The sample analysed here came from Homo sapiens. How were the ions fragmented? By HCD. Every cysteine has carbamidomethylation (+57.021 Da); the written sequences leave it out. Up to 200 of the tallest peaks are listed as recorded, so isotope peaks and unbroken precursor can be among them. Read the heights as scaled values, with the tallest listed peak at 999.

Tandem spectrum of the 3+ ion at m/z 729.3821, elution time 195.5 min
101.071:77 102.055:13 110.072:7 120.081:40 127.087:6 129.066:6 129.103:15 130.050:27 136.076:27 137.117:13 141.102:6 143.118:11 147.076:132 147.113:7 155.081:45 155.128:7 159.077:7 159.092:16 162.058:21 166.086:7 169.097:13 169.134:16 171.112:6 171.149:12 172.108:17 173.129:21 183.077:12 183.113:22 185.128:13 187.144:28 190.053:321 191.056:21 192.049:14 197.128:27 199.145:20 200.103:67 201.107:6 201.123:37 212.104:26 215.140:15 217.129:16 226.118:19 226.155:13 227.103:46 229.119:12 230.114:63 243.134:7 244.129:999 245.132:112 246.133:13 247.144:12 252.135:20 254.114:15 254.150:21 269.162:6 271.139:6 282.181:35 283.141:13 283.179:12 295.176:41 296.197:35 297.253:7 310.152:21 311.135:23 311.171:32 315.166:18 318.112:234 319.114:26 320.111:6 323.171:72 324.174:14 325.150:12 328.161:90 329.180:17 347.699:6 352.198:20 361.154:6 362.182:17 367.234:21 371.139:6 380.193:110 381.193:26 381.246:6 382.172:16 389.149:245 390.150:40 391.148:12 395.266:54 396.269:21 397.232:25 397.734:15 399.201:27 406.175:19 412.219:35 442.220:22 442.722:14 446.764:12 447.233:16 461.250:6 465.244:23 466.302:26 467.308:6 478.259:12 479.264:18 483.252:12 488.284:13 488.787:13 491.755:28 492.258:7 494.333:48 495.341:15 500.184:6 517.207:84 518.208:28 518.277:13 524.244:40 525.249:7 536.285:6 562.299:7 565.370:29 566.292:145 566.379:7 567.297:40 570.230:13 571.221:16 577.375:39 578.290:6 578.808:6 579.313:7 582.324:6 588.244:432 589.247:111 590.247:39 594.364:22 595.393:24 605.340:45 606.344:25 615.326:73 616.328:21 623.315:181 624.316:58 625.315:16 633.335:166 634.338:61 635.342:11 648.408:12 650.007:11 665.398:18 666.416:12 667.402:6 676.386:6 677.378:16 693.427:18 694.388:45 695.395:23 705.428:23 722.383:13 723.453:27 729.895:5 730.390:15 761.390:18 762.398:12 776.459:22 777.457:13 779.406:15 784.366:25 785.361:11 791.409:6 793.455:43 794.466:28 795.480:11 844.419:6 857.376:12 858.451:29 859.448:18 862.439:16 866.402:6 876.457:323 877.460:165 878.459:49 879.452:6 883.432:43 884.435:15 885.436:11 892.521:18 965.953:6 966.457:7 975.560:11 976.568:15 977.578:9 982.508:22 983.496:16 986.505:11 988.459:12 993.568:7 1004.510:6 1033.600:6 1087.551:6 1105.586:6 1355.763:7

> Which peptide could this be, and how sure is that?
(ac)-M(ox)QAQAPVVVVTQPGVGPGPAPQ
Confidence: very high

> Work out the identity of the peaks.
101.071 (Imm-Q), 127.087 (internal PG-CO), 129.066 (y(1)-H2O), 130.050 (y(1)-NH3), 141.102 (internal AP-CO), 147.076 (y(1)), 155.081 (internal PG), 162.058 (a(1)), 169.097 (internal AP), 169.134 (internal PV-CO), 171.149 (internal VV-CO), 172.108 (internal QA-CO), 173.129 (internal VT-CO), 183.113 (internal VT-H2O), 190.053 (b(1)), 191.056 (b(1) 13C), 197.128 (internal PV), 199.145 (internal VV), 200.103 (internal QA), 201.107 (internal QA 13C), 201.123 (internal VT), 212.104 (internal GPG), 226.118 (y(2)-H2O), 227.103 (y(2)-NH3), 230.114 (internal TQ), 244.129 (y(2)), 245.132 (y(2) 13C), 252.135 (internal PGP), 254.114 (b(2)-CH4SO), 254.150 (internal PGV), 271.139 (internal AQA), 283.141 (internal QPG), 296.197 (internal PVV), 311.171 (internal PGVG), 315.166 (y(3)), 318.112 (b(2)), 319.114 (b(2) 13C), 323.171 (internal PGPA), 324.174 (internal PGPA 13C), 325.150 (b(3)-CH4SO), 328.161 (internal QAQ), 329.180 (internal VTQ), 361.154 (a(3)), 367.234 (internal APVV), 371.139 (b(3)-H2O), 389.149 (b(3)), 390.150 (b(3) 13C), 395.266 (internal PVVV), 396.269 (internal PVVV 13C), 399.201 (internal QAQA), 412.219 (y(4)), 465.244 (internal PGVGPG), 494.333 (internal PVVVV), 495.341 (internal PVVVV 13C), 500.184 (b(4)-NH3), 517.207 (b(4)), 518.208 (b(4) 13C), 524.244 (b(5)-CH4SO), 525.249 (b(5)-CH4SO 13C), 566.292 (y(6)), 567.297 (y(6) 13C), 570.230 (b(5)-H2O), 571.221 (b(5)-NH3), 588.244 (b(5)), 589.247 (b(5) 13C), 590.247 (b(5) 13C2), 623.315 (y(7)), 624.316 (y(7) 13C), 625.315 (y(7) 13C2), 722.383 (y(8)), 779.406 (y(9)), 784.366 (b(7)), 866.402 (b(8)-NH3), 876.457 (y(10)), 877.460 (y(10) 13C), 878.459 (y(10) 13C2), 883.432 (b(8)), 884.435 (b(8) 13C), 885.436 (b(8) 13C2), 982.508 (b(9)), 1004.510 (y(11)), 1087.551 (y(12)-H2O)

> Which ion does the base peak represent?
At m/z 244.129 the ion is y(2), which denotes the last 2 residues (PQ), charge 1+.

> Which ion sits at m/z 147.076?
The peak at m/z 147.076 belongs to y(1), i.e. the last residue (Q), charge 1+.

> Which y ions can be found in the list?
y1, y2, y3, y4, y6, y7, y8, y9, y10 and y11.